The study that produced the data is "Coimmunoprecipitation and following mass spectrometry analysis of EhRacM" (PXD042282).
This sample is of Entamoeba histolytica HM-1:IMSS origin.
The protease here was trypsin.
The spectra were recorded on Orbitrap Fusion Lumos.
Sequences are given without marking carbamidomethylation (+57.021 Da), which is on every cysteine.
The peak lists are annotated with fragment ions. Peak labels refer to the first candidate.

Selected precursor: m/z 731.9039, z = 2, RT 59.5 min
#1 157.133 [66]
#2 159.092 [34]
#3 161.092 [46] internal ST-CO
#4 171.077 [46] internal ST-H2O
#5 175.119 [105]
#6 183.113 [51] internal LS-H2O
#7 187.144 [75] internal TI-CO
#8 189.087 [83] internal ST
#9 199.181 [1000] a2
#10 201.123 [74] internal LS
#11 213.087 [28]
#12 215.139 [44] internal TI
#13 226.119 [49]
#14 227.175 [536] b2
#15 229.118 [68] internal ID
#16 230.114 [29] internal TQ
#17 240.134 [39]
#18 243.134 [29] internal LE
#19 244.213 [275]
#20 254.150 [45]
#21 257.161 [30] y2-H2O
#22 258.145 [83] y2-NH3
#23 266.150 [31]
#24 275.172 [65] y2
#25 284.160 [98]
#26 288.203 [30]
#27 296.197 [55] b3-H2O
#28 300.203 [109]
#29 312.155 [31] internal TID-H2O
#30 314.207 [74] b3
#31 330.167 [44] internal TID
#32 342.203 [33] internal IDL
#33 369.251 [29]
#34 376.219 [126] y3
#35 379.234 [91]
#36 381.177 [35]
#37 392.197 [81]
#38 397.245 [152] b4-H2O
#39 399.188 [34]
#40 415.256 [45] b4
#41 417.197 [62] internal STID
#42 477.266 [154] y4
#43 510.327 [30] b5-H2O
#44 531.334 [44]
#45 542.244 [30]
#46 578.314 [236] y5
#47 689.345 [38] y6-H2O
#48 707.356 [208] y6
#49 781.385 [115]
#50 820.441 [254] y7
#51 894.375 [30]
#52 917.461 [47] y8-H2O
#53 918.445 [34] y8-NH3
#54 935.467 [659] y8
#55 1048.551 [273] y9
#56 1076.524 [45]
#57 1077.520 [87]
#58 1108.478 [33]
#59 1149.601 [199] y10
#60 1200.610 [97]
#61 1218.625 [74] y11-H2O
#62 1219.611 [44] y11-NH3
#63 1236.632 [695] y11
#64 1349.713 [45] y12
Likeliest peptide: LLSTIDLETTTQK
Probability correct: 99%
Mods: none; Molecular formula: C63H111N15O24; Calculated mass: 1461.7926 Da; Explained intensity: 78%; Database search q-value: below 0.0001; Species: Entamoeba histolytica; Precursor neutral mass: 1461.793 Da